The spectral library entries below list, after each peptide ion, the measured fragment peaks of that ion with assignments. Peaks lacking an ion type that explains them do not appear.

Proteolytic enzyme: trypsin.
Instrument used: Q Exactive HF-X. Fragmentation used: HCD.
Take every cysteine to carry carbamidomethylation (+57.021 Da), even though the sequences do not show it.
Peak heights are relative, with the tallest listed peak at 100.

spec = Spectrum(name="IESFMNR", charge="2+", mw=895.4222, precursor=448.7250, moz=np.array([120.083,175.121,215.142,243.137,654.311,765.342,783.356]), intensity=np.array([100,4,18,8,31,4,13]), assignment=["Imm-F","y1","a2","b2","y5","y6-H2O","y6"])
Confidence: 85%

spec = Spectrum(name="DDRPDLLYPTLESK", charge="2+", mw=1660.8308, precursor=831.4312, moz=np.array([129.104,130.088,136.078,147.115,216.137,234.148,345.181,363.192,387.167,441.239,476.278,599.250,674.381,716.406,773.920,822.425,825.422,837.445,960.493,988.484,1063.612,1168.569,1186.591,1275.705,1299.672,1428.722,1515.749]), intensity=np.array([60,14,12,32,14,97,23,28,22,18,17,37,80,43,76,45,35,20,15,100,16,11,20,15,19,44,12]), assignment=["y1-H2O","y1-NH3","Imm-Y","y1","y2-H2O","y2","y3-H2O","y3","b3","int. PTLE","y4","b5","y6","y12²⁺","y13²⁺","parent-H2O²⁺","b7","y7","a8","b8","y9","b10-H2O","b10","y11","b11","b12","b13"])
Confidence: 99%

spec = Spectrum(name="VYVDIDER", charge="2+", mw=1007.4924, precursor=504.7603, moz=np.array([136.078,175.121,235.147,245.132,263.142,304.165,344.201,419.194,532.280,647.308,746.378,909.443]), intensity=np.array([87,21,100,10,40,53,6,5,26,46,85,24]), assignment=["Imm-Y","y1","a2","b2-H2O","b2","y2","b3-H2O","y3","y4","y5","y6","y7"])
Confidence: 99%

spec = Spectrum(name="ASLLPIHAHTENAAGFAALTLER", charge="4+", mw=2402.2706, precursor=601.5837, moz=np.array([120.083,157.136,175.121,185.131,187.147,199.183,201.126,215.142,227.178,243.136,254.153,272.164,304.166,417.251,518.300,631.382,678.366,702.424,713.885,742.395,773.461,815.932,851.452]), intensity=np.array([75,17,29,17,19,100,16,26,72,29,39,24,14,31,93,64,20,40,16,68,20,22,21]), assignment=["Imm-F","int. AL-CO","y1","int. AL","int. LT-CO","int. LL-CO","int. SL","int. LT","int. LL","int. LE","b3-H2O","b3","y2","y3","y4","y5","b13²⁺","y6","b14²⁺","b15²⁺","y7","b16²⁺","b17²⁺"])
Confidence: 98%

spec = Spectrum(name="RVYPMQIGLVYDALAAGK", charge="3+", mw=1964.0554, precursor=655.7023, moz=np.array([101.073,120.082,129.104,136.077,143.119,147.114,171.115,204.137,258.653,275.175,346.212,350.138,357.163,388.204,419.246,444.747,473.258,530.338,645.364,647.341,747.407,775.401,808.430,860.493,888.491,907.499,945.508,1020.588,1030.595,1058.593,1077.607,1190.696]), intensity=np.array([22,27,14,22,10,11,12,17,28,26,30,10,9,23,46,11,33,24,41,51,11,100,94,12,16,40,76,13,12,43,38,9]), assignment=["Imm-Q","b2-NH3²⁺","y1-H2O","Imm-Y","int. IG-CO","y1","int. IG","y2","b4²⁺","y3","y4","int. YDA","int. PMQ","b6²⁺","b3","b7²⁺","b8²⁺","y6","y7","b5","a6","b6","y8","a7","b7","y9","b8","y10","a9","b9","y11","y12"])
Confidence: 99%